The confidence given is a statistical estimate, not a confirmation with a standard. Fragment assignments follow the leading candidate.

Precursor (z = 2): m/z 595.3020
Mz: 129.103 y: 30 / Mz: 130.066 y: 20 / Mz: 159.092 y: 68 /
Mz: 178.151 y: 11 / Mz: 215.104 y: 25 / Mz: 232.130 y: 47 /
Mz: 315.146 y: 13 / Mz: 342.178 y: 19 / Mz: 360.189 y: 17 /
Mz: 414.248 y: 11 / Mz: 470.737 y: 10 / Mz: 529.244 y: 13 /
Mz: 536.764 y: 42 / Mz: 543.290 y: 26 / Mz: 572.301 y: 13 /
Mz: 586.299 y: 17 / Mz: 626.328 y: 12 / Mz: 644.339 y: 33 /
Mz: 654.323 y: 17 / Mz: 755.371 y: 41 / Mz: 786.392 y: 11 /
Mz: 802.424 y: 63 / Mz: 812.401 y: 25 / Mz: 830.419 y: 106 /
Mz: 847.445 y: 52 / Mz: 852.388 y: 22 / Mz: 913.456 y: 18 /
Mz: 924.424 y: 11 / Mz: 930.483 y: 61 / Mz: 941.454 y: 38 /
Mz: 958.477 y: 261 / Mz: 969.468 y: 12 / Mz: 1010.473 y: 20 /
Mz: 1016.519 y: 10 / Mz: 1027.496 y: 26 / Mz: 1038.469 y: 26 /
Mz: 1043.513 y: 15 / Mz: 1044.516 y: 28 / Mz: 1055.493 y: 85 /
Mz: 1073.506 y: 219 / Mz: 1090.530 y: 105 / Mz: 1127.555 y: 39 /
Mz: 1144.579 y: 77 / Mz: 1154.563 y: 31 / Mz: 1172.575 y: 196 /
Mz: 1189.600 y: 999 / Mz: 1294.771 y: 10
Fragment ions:
232.130 y2 +NV
360.189 y3 +Q
414.248 b3 +REK
543.290 b4 +E
644.339 b5 +T
830.419 b6 +W
958.477 b7 +Q
536.764 b8 2+ +N
215.104 y2-NH3
342.178 y3-H2O
529.244 y4-NH3
626.328 b5-H2O
812.401 b6-H2O
941.454 b7-NH3
470.737 b7-H2O 2+
1055.493 b8-NH3
802.424 a6
930.483 a7
586.299 parent-H2O 2+
1189.600 parent
159.092 imm. W
Interpretation: REKETWQNV, probability 99%
Chemical formula: C51H80N16O17
Mass error: +0.6 ppm
Bond coverage: 6 of 8
From protein: Gamma-tubulin complex component 5 (TUBGCP5, Q96RT8)
Residues: 747-755
Measured neutral mass: 1188.589 Da
Residues whose order the peaks leave open: R1-K3

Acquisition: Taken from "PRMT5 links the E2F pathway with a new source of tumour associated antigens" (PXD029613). The sample was taken from Homo sapiens. No protease digestion was performed before the peptides were measured. Spectrometer: Orbitrap Fusion Lumos.